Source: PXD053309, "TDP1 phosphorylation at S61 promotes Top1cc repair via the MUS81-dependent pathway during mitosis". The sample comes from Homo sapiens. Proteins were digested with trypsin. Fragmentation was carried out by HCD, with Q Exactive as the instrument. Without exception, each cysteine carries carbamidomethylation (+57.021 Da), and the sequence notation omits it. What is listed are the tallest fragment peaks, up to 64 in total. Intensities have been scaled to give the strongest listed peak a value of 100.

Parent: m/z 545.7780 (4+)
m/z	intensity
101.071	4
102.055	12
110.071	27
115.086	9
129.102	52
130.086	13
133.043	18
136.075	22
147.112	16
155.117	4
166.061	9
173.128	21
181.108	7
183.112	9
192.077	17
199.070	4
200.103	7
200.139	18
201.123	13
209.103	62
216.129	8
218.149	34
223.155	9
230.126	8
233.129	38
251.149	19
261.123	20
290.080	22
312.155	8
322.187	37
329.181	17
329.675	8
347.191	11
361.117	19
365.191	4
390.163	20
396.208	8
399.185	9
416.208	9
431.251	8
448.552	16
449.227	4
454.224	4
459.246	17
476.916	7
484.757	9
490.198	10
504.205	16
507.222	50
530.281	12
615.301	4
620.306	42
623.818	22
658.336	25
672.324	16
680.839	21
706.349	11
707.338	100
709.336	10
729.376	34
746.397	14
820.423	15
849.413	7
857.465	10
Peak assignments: 147.112 -> y1, 218.149 -> y2, 347.191 -> y3, 507.222 -> y4, 620.306 -> y5, 707.338 -> y6, 820.423 -> y7, 209.103 -> b2, 322.187 -> b3, 459.246 -> b4, 230.126 -> b4++, 530.281 -> b5, 658.336 -> b6, 329.675 -> b6++, 729.376 -> b7, 365.191 -> b7++, 857.465 -> b8, 623.818 -> b11++, 680.839 -> b12++, 454.224 -> b12+++, 129.102 -> y1-H2O, 130.086 -> y1-NH3, 200.139 -> y2-H2O, 201.123 -> y2-NH3, 329.181 -> y3-H2O, 490.198 -> y4-NH3, 615.301 -> b11-NH3++, 672.324 -> b12-NH3++, 181.108 -> a2, 431.251 -> a4, 200.103 -> int. AQ, 223.155 -> int. HL-CO, 233.129 -> int. PY-CO, 251.149 -> int. HL, 261.123 -> int. PY, 290.080 -> int. CQ(+0.98), 361.117 -> int. CQ(+0.98)A, 390.163 -> int. PYE, 504.205 -> int. PYEN, 101.071 -> Q immonium, 102.055 -> E immonium, 110.071 -> H immonium, 133.043 -> C(cam) immonium, 136.075 -> Y immonium
Leading candidate: AHLHAQAKPYENISLCQ(+0.98)AK
Assignment confidence: 99%
Other possibilities: -
Modifications: deamidation on Q17
Chemical formula: C95H150N28O29S
Calculated mass: 2179.0844 Da
Error: -0.7 ppm
Backbone bonds with an ion: 15 of 18
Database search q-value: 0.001
Protein match: Tyrosyl-DNA phosphodiesterase 1 (TDP1, Q9NUW8)
Organism: Homo sapiens
Stretches of unproven order: A1-H2, P9-E11